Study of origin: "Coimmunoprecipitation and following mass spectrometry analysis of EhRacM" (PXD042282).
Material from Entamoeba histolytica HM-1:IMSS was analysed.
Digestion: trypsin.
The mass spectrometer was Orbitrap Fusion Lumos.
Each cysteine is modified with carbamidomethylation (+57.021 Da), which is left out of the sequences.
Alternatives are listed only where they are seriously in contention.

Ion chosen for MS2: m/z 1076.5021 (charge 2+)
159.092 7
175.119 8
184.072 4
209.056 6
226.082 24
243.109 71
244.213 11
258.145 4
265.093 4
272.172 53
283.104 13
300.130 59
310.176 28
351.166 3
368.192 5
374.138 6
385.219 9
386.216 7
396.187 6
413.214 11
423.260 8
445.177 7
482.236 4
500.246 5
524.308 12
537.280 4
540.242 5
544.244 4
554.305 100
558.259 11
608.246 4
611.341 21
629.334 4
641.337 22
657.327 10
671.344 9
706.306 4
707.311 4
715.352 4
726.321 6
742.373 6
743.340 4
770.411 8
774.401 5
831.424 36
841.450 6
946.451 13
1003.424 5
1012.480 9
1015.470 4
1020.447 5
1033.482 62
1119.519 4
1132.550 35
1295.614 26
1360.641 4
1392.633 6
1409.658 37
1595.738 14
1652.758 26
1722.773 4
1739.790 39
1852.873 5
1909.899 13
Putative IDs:
1. NQGLSGWNYVSDGYSTIYK (0.99)
Mods: none; Calculated mass: 2150.9909 Da; Backbone bonds with an ion: 16 of 18; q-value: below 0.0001; Species: Entamoeba histolytica; Measured neutral mass: 2150.990 Da; Residues whose order the peaks leave open: N1-Q2, Y18-K19
Annotation: {"y2": 310.176, "y3": 423.260, "y4": 524.308, "y5": 611.341, "y6": 774.401, "y7": 831.424, "y8": 946.451, "y9": 1033.482, "y10": 1132.550, "y11": 1295.614, "y12": 1409.658, "y13": 1595.738, "y14": 1652.758, "y15": 1739.790, "y16": 1852.873, "y17": 1909.899, "b2": 243.109, "b3": 300.130, "b4": 413.214, "b5": 500.246, "b7": 743.340, "b9": 1020.447, "b10": 1119.519, "y9-H2O": 1015.470, "y12-NH3": 1392.633, "y15-NH3": 1722.773, "b2-NH3": 226.082, "b3-NH3": 283.104, "b4-NH3": 396.187, "b5-H2O": 482.236, "b6-NH3": 540.242, "b7-NH3": 726.321, "b9-NH3": 1003.424, "a4": 385.219, "a7": 715.352, "internal GLS": 258.145, "imm W": 159.092}